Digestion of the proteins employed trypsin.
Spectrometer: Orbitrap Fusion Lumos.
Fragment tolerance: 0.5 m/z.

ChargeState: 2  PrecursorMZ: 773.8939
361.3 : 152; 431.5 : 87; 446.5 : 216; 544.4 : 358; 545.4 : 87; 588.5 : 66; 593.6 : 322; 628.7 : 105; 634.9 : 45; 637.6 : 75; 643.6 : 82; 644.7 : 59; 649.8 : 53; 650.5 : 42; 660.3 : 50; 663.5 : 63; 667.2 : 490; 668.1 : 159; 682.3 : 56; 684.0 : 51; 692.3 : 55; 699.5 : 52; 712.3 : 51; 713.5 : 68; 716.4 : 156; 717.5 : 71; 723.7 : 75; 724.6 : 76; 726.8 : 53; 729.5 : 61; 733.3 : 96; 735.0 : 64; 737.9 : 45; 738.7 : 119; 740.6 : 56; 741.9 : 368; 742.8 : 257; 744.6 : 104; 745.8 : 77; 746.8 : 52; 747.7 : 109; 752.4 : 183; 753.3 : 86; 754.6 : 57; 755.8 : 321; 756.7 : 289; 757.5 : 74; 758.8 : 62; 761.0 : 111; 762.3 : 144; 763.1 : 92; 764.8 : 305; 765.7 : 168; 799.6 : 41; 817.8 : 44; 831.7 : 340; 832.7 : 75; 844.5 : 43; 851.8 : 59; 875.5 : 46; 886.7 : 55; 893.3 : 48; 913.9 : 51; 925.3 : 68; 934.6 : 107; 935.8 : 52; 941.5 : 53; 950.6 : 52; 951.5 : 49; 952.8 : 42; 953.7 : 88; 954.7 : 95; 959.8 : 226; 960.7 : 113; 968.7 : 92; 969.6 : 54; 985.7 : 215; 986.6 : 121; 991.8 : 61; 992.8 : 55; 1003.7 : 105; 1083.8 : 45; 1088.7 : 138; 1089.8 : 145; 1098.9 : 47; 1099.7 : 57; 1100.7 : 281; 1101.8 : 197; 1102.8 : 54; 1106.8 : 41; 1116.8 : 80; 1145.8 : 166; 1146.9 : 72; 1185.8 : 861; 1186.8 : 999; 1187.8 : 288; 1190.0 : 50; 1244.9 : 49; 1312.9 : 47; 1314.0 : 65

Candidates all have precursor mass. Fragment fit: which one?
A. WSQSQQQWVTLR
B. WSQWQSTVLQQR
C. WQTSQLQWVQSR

Result: B, WSQWQSTVLQQR. Tally of matched b and y ions: 2 for A, 13 for B and 1 for C.

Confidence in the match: 0.99
Interpreted peaks: 544.4: y4, 831.7: y7, 764.8: prec-H2O++, 959.8: y8, 985.7: b8-H2O, 1145.8: y9, 716.4: b5, 960.7: y8 iso1, 1003.7: b8, 744.6: y6, 431.5: y3, 545.4: y4 iso1, 643.6: y5, 1116.8: b9, 832.7: y7 iso1, 1146.9: y9 iso1, 717.5: b5 iso1, 588.5: b4, 1099.7: b9-NH3, 699.5: b5-NH3, 1244.9: b10